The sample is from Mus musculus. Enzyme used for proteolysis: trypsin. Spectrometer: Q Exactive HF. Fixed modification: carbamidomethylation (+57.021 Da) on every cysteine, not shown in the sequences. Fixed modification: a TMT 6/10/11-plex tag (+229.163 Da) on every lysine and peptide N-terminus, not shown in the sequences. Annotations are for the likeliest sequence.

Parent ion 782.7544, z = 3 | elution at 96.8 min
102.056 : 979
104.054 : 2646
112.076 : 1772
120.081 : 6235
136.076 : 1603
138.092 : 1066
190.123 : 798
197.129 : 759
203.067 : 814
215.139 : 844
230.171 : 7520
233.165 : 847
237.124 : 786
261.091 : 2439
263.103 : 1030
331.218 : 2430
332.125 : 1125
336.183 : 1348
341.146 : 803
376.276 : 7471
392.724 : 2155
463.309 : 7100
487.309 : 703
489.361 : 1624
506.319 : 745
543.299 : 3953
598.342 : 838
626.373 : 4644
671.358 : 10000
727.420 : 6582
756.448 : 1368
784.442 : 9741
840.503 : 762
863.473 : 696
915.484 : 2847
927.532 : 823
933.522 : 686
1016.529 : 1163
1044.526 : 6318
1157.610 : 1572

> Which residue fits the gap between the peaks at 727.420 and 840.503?
Observed 113.083, residue mass 113.084, matched to leucine or isoleucine (L/I).

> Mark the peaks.
102.056 immonium E
104.054 immonium M
120.081 immonium F
136.076 immonium Y
197.129 internal-IT-H2O
203.067 internal-DS
215.139 internal-IT
230.171 cleaved tag
261.091 internal-ME
263.103 internal-FD
331.218 b1
341.146 internal-PDQ
376.276 y1
463.309 y2
543.299 b3
626.373 y3
671.358 b4
727.420 y4
756.448 a5
784.442 b5
840.503 y5
915.484 b6
927.532 y6
1016.529 a7
1044.526 b7
1157.610 b8

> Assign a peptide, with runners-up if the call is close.
TPDQIMELFDSITYSK
Assignment confidence: very strong

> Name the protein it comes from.
Aminopeptidase N (Anpep, P97449), residues 463 to 478.

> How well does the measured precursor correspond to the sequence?
By calculation the m/z is 782.7483, which means an error of +7.8 ppm.

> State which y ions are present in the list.
y1, y2, y3, y4, y5 and y6.

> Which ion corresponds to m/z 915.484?
At m/z 915.484 the ion is b6, which denotes the first 6 residues (TPDQIM), charge 1+.